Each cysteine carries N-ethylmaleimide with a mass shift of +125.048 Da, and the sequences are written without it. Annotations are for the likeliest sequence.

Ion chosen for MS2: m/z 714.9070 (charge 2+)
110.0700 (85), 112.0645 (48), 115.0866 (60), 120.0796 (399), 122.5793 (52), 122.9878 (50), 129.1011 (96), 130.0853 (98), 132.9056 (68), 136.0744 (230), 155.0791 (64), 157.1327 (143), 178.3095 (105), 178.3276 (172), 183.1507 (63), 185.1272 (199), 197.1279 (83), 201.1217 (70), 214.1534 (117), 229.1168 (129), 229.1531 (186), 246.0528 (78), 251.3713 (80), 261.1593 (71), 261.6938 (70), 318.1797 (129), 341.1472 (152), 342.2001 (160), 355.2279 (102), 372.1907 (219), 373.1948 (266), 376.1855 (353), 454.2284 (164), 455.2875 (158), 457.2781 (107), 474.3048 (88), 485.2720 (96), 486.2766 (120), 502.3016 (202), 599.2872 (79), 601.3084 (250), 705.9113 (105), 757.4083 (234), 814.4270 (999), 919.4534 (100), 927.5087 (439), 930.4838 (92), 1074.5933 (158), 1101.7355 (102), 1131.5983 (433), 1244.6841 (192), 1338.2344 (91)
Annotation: 814.4270 [y8], 927.5087 [y9], 1131.5983 [y11], 120.0796 [imm F], 757.4083 [y7], 502.3016 [b5], 185.1272 [b2], 1244.6841 [y12], 1074.5933 [y10], 157.1327 [a2], 318.1797 [int(LGF)], 705.9113 [precursor-H2O++], 355.2279 [b4], 130.0853 [y1-NH3], 129.1011 [y1-H2O], 474.3048 [a5], 261.1593 [int(FL)], 155.0791 [int(GP)]
Leading candidate: LALGFLGPEEAAIK
Confidence: 90%
Also possible: none
Mods: none
Molecular formula: C67H109N15O19
Calculated monoisotopic mass: 1427.8024 Da
Share of listed intensity explained: 49%
Bonds covered: 6 of 13
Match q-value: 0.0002
Residues whose order the peaks leave open: L1-A2, P8-K14

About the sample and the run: Species in the dataset: Yarrowia lipolytica and Rhodotorula toruloides. The sample: strain: IFO0880; material: cells; method: label-free data-dependent acquisition, Orbitrap Fusion Lumos. The peptides result from digestion with trypsin. Fragmented by HCD.